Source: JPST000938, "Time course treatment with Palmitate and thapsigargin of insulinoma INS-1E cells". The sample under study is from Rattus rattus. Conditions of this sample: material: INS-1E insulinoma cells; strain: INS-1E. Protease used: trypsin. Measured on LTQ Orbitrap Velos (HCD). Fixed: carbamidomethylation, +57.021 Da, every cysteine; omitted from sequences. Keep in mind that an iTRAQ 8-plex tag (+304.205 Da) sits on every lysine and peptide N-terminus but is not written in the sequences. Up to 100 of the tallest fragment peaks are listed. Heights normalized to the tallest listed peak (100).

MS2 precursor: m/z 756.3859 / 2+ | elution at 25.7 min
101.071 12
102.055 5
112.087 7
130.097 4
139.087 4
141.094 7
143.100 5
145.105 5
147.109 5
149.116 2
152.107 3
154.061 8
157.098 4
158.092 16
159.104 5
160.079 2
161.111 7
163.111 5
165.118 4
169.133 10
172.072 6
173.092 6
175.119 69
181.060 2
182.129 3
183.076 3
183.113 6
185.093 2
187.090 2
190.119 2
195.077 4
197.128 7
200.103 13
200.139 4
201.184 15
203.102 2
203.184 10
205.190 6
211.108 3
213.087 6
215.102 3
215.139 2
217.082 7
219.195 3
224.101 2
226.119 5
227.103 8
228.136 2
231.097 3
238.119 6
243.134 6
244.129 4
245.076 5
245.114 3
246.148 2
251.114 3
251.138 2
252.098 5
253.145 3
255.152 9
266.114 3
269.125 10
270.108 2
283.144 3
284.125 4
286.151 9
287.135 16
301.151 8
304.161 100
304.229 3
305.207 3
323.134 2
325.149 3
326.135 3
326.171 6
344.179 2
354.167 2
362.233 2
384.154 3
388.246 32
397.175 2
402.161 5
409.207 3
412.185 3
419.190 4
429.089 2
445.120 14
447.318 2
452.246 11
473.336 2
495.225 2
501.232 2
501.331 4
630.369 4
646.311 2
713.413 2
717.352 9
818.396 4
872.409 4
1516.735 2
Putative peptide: M(+15.99)IETAQVDER
Match confidence: near certain, 99%
Next best: -
Molecular formula: C55[13C]7H106N17[15N]O23S
Precursor mass error: -2.1 ppm
Matched intensity: 45%
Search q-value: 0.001
Measured neutral mass: 1510.757 Da
Fragment ions: 304.161: y2, 175.119: y1, 158.092: y1-NH3, 287.135: y2-NH3, 101.071: Q immonium, 452.246: b1, 286.151: y2-H2O, 717.352: y6, 301.151: TAQ internal, 112.087: R-NH3 immonium, 326.171: IET-H2O internal, 402.161: y3-NH3, 102.055: E immonium, 630.369: b3-CH4SO, 818.396: y7, 419.190: y3, 501.331: b2-CH4SO, 305.207: cleaved tag, 283.144: TAQ-H2O internal, 646.311: y5, 344.179: IET internal, 501.232: y4-NH3